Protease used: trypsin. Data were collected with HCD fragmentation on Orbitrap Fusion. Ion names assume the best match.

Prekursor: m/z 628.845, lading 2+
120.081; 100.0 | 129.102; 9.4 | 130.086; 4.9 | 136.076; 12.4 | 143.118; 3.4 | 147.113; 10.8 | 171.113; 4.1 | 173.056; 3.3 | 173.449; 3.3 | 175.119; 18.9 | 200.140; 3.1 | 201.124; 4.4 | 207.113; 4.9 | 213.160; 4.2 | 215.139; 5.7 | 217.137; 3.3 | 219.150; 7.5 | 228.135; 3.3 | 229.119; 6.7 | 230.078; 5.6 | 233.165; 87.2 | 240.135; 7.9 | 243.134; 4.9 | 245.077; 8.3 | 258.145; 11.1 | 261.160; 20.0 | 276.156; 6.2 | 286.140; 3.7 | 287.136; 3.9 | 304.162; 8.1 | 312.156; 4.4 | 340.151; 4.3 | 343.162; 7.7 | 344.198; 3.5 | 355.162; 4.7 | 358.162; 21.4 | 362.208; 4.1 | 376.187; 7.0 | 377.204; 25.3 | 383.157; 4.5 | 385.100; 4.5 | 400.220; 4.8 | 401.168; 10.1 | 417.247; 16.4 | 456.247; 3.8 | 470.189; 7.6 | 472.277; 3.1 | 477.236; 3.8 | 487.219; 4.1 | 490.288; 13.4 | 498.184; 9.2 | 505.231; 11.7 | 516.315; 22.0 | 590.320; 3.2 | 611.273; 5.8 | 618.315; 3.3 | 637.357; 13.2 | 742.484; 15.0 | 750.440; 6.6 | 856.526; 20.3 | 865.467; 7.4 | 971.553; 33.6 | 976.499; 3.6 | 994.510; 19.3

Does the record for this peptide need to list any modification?
Yes. Modification entry: deamidation on N1.

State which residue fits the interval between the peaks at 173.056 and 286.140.
Gap of 113.084 observed, consistent with residue mass 113.084 for leucine or isoleucine (L/I).

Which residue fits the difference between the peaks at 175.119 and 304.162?
The residue matching the gap of 129.043 is glutamate (E), residue mass 129.043.

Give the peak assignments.
y1 (175.12), y2 (304.16), y3 (417.25), y4 (516.32), y6 (742.48), y7 (856.53), y8 (971.55), b2 (173.06), b3 (286.14), b4 (401.17), y2-NH3 (287.14), y3-NH3 (400.22), b4-H2O (383.16), b5-NH3 (498.18), b6-NH3 (611.27), a3 (258.15), int(IDN) (343.16), int(IDNI) (456.25)

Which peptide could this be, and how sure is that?
1) N(deam)GIDNILVIER - 98%

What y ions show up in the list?
y1, y2, y3, y4, y6, y7 and y8.

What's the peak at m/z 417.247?
The ion observed at m/z 417.247 is y3. It represents the last 3 residues (IER), charge 1+.